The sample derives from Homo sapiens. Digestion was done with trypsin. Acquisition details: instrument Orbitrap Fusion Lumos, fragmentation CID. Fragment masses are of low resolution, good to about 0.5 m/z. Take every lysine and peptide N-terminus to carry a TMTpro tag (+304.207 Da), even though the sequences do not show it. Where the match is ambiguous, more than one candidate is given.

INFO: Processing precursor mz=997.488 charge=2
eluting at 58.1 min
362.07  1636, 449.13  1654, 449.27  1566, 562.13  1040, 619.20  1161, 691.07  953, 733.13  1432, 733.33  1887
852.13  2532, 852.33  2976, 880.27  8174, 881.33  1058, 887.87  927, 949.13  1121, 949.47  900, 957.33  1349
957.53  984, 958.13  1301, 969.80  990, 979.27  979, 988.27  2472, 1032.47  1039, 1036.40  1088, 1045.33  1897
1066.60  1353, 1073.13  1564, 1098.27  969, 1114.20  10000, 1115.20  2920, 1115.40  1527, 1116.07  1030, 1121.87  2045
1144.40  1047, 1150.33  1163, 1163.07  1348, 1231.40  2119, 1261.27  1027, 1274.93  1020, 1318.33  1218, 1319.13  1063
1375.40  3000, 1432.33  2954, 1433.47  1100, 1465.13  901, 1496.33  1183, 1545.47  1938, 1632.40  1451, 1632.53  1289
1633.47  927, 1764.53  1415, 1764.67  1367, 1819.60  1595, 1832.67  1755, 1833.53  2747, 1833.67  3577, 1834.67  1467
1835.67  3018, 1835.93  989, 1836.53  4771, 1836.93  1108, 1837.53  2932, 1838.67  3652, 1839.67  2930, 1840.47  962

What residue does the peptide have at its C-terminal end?
Arginine, R.

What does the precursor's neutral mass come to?
With 1.00728 as the proton mass, (m/z − 1.00728) × 2 = 1992.961 Da.

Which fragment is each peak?
362.07 -> b1 | 449.13 -> b2 | 562.13 -> b3 | 619.20 -> b4 | 733.33 -> b6 | 852.33 -> a7 | 880.27 -> b7 | 881.33 -> b7 isotope | 949.13 -> b8 | 988.27 -> precursor-H2O 2+ | 1036.40 -> b9 | 1045.33 -> y11 | 1114.20 -> y12 | 1115.20 -> y12 isotope | 1150.33 -> b11 | 1261.27 -> y13 | 1318.33 -> y14 | 1319.13 -> y14 isotope | 1375.40 -> y15 | 1432.33 -> y16 | 1433.47 -> y16 isotope | 1545.47 -> y17 | 1632.40 -> y18 | 1819.60 -> b18

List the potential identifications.
1) GSLGGGFS(-18.01)SGGFSGGSFSR - 85%

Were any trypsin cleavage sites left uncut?
None.

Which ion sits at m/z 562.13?
That's b3 at m/z 562.13, in other words the first 3 residues (GSL), charge 1+.

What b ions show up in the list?
b1, b2, b3, b4, b6, b7, b8, b9, b11 and b18.

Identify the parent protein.
Keratin, type I cytoskeletal 10 (KRT10, P13645), residues 41 to 59.